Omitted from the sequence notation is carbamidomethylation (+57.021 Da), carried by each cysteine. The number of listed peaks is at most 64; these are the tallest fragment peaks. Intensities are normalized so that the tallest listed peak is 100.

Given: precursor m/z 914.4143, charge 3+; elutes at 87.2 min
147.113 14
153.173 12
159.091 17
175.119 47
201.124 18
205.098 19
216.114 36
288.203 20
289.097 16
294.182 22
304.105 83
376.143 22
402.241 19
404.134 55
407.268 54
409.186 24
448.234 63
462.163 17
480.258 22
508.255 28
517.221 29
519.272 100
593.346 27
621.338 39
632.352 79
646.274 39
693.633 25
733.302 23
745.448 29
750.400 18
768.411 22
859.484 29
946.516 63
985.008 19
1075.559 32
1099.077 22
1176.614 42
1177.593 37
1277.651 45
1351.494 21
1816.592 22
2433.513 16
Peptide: GWCLESSQCQDLTTESNLLACIR
Certainty: very high
Next best: n/a
Monoisotopic mass: 2740.2255 Da | Share of listed intensity explained: 58% | Observed mass: 2740.221 Da | Stretches of unproven order: G1-C3, S7-D11
Peak assignments: imm. W (159.091); y1 (175.119); a2 (216.114); y2 (288.203); int QC (289.097); a3 (376.143); b3 (404.134); y3 (448.234); b4 (517.221); y4 (519.272); y5 (632.352); b5 (646.274); b6 (733.302); y6 (745.448); y7 (859.484); y8 (946.516); y9 (1075.559); y10 (1176.614); y11 (1277.651); b11 (1351.494)

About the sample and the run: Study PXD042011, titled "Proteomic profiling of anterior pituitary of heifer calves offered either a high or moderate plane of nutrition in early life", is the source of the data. Sample from Bos taurus. Experimental condition: material: anterior pituitary; time: 21 weeks of age. Enzyme: trypsin. Instrument and fragmentation method: Q Exactive HF, HCD.